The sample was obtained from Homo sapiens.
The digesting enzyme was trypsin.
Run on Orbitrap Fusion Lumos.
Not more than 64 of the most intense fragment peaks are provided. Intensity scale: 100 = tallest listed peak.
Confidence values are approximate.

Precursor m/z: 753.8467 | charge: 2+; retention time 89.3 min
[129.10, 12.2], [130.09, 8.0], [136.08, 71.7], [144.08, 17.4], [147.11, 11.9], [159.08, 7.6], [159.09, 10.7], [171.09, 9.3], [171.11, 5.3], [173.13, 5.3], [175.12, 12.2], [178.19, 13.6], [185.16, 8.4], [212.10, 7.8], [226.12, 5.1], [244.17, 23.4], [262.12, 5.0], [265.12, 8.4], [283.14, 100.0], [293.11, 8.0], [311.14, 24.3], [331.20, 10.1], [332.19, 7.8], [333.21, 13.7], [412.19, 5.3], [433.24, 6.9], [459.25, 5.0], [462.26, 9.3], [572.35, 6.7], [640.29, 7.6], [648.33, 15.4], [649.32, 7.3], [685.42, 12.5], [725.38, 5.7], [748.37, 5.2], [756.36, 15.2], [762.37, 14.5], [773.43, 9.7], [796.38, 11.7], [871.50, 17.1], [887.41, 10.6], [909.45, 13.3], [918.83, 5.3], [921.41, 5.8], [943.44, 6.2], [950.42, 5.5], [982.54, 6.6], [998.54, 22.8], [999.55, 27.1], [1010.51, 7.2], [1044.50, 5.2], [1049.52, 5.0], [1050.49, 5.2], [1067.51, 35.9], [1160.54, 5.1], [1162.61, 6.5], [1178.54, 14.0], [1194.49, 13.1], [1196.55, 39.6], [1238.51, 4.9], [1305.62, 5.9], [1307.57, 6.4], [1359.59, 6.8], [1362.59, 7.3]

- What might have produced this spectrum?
  FYEGTFNWESVK
Reliability: 0.99
Alternatives: none

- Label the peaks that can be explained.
  283.14	a2
136.08	imm(Y)
1196.55	y10
1067.51	y9
311.14	b2
648.33	y5
762.37	y6
1178.54	y10-H2O
333.21	y3
909.45	y7
129.10	y1-H2O
147.11	y1
159.09	imm(W)
462.26	y4
265.12	internal-YE-CO
293.11	internal-YE
130.09	y1-NH3
412.19	a3
1050.49	y9-NH3
262.12	internal-FN
Likely also present: ASADYQWLLQSPK (2+), giving b2 159.08, y2 244.17, y3 331.20, y4 459.25, y6 685.42, y7 871.50